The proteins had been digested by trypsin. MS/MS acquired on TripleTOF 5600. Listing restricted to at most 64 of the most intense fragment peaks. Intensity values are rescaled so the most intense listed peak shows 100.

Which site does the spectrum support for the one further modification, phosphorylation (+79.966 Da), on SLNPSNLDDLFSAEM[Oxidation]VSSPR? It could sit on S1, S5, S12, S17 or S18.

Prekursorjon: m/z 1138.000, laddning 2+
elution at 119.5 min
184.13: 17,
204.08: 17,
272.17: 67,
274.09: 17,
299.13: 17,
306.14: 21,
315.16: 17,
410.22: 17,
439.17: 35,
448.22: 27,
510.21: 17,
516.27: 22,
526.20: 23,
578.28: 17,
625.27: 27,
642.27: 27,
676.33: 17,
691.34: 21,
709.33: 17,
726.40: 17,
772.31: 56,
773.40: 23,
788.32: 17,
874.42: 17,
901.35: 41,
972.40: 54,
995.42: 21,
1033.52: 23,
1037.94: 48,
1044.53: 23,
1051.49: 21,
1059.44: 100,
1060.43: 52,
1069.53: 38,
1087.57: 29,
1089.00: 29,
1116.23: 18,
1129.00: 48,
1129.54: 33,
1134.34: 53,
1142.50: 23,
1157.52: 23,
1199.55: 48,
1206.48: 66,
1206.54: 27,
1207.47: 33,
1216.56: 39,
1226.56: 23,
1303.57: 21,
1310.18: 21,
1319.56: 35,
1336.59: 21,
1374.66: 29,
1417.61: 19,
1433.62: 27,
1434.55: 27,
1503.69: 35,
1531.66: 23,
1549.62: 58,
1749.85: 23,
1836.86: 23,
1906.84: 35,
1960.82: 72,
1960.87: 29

The site turns out to be S18: SLNPSNLDDLFSAEM[Oxidation]VSS[Phospho]PR. Localization to S18 is in line with y3 at 439.17 and b17 at 1836.86; localization to S17 is not. Modification at S18 explains y3 at 439.17, y6 at 772.31 and y7 at 901.35; modification at S12 does not. It is S18, and not S5, that fits y6 at 772.31, y10 at 1206.48 and y13 at 1549.62.

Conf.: almost certain
Matched peaks: 272.17 -> y2, 299.13 -> internal-NPS, 315.16 -> b3, 439.17 -> y3, 526.20 -> y4, 625.27 -> y5, 642.27 -> internal-PSNLDD, 772.31 -> y6, 874.42 -> y8-H3PO4, 901.35 -> y7, 972.40 -> y8, 995.42 -> y9-CH4SO, 1037.94 -> y18 2+, 1051.49 -> b10-H2O, 1069.53 -> b10, 1089.00 -> prec-H3PO4 2+, 1129.00 -> prec-H2O 2+, 1199.55 -> b11-NH3, 1206.48 -> y10, 1216.56 -> b11, 1319.56 -> y11, 1374.66 -> b13, 1503.69 -> b14, 1549.62 -> y13, 1836.86 -> b17, 1960.82 -> y17